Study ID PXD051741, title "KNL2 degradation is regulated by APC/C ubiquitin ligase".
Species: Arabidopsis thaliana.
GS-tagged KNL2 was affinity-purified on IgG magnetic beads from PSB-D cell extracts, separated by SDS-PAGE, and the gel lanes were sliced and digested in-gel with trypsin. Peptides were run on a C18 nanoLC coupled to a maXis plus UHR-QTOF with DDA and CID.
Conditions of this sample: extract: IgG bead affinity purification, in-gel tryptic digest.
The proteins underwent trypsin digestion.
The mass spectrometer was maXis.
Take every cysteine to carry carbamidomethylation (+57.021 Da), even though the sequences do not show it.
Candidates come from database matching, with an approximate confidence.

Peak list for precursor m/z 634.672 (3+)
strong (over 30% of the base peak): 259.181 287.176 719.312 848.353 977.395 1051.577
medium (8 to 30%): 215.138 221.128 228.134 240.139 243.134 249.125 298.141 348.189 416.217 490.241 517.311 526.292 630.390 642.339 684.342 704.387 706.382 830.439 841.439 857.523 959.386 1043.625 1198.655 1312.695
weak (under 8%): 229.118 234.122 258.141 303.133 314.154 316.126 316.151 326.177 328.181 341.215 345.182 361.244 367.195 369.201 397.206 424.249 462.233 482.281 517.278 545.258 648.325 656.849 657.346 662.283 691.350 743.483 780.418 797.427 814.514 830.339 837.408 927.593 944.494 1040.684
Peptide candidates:
- LETFVNFPIHDLDLTK: almost certain
Matched intensity: 26%
Neutral mass: 1900.994 Da
Labelled peaks: {"361.244": "y3+ +LTK", "704.387": "y6+ +DLD", "841.439": "y7+ +H", "1051.577": "y9+ +PI", "526.292": "y9++", "1198.655": "y10+ +F", "1312.695": "y11+ +N", "656.849": "y11++", "706.382": "y12++ +V", "830.439": "y14++ +TF", "243.134": "b2+ +LE", "648.325": "b11-H2O++", "215.138": "a2+", "348.189": "internal TFV", "462.233": "internal TFVN", "657.346": "y11++ isotope"}
Further peaks fit a co-eluting peptide: GTVVAAVQDLFISEVHGR, 3+, precursor 633.34. Ions: y3+ 369.201, y6+ 684.342, y7+ 797.427, y8+ 944.494